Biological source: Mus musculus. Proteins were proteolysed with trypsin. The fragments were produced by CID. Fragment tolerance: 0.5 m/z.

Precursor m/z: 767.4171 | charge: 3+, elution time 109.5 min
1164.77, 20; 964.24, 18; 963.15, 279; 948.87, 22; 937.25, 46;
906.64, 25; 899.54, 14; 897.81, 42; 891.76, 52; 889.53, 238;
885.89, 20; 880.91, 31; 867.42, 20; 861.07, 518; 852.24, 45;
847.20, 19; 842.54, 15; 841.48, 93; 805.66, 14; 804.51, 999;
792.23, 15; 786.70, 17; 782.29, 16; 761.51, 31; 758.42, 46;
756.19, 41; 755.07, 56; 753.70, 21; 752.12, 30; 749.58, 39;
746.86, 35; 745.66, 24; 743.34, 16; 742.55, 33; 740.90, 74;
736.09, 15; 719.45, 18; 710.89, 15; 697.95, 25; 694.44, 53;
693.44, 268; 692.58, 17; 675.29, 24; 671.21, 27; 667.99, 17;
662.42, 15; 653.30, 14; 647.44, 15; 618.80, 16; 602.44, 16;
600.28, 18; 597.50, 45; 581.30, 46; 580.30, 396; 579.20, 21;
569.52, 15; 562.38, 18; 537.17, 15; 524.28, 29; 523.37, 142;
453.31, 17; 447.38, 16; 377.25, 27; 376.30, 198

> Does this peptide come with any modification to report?
Yes; a TMT 6/10/11-plex tag on the N-terminus, carbamidomethylation on C7 and a TMT 6/10/11-plex tag on K16.

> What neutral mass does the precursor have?
2299.229 Da, where the mass equals 3 times (m/z − 1.00728).

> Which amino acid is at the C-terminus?
Lysine, symbol K.

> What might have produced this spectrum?
[TMT6plex]-QELAAVC[Carbamidomethyl]YETNVLGFK[TMT6plex]
Assignment confidence: 0.99

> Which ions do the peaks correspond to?
y_1	376.30
y_2	523.37
y_3	580.30
y_4	693.44
y_6	906.64
b_5	742.55
b_6	841.48
b_10^2	697.95
b_11^2	755.07
b_12^2	804.51
b_13^2	861.07
b_14^2 or y_6-NH3	889.53
b_15^2 or y_15-H2O^2	963.15
y_1 iso1	377.25
y_2 iso1	524.28
y_3 iso1	581.30
y_4 iso1	694.44
b_6 iso1	842.54